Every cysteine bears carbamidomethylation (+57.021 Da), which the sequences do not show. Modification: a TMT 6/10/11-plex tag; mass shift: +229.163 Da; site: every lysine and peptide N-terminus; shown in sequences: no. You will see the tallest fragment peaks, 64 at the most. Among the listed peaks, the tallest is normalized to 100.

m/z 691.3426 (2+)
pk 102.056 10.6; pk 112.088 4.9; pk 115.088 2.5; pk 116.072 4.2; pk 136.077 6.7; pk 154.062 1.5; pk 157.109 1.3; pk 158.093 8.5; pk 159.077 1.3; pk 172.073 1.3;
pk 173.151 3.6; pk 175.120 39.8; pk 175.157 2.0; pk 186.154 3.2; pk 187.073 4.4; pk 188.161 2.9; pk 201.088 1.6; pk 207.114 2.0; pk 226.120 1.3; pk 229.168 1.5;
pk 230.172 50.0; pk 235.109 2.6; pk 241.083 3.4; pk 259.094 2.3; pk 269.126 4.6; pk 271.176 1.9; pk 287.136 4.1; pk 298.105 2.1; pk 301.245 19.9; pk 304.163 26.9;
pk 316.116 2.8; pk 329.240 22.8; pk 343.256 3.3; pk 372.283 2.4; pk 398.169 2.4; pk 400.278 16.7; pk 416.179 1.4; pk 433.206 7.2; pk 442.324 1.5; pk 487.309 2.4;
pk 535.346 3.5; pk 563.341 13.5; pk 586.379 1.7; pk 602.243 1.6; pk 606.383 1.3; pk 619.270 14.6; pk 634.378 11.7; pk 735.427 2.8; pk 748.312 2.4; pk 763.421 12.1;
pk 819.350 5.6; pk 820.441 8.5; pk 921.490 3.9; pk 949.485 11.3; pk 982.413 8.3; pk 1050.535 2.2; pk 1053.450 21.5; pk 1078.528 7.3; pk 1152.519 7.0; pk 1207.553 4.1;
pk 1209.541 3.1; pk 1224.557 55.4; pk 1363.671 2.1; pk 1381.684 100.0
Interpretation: VAYAEGEEER
Estimated probability: 99%
Mods: only the fixed ones | Formula: C56[13C]4H93N14[15N]O22 | Precursor mass error: -1.3 ppm | Intensity explained: 81% | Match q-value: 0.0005 | From protein: Malic enzyme (NADP) (maeB, Q0KCX7) | Residues: 460-469 | Species: Cupriavidus necator
Fragment annotation: 102.056: imm. E, 112.088: imm. R-NH3, 136.077: imm. Y, 157.109: y1-H2O, 158.093: y1-NH3, 159.077: EG-CO internal, 175.120: y1, 187.073: EG internal, 201.088: AE internal, 207.114: AY-CO internal, 230.172: intact tag, 235.109: AY internal, 241.083: EE-H2O internal, 259.094: EE internal, 287.136: y2-NH3, 298.105: EGE-H2O internal, 301.245: a1, 304.163: y2, 316.116: EGE internal, 329.240: b1, 372.283: a2, 400.278: b2, 416.179: y3-NH3, 433.206: y3, 535.346: a3, 563.341: b3, 602.243: y5-NH3, 606.383: a4, 619.270: y5, 634.378: b4, 735.427: a5, 748.312: y6, 763.421: b5, 819.350: y7, 820.441: b6, 921.490: a7, 949.485: b7, 982.413: y8, 1050.535: a8, 1053.450: y9, 1078.528: b8, 1381.684: prec

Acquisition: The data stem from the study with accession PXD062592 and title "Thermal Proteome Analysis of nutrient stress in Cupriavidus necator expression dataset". Origin (species): Cupriavidus necator H16. Sample details: strain: H16; material: cells. The digestion used trypsin. The spectra were recorded on Q Exactive. The peak lists were processed by MaxQuant, which moves fragments of known charge to their 1+ m/z.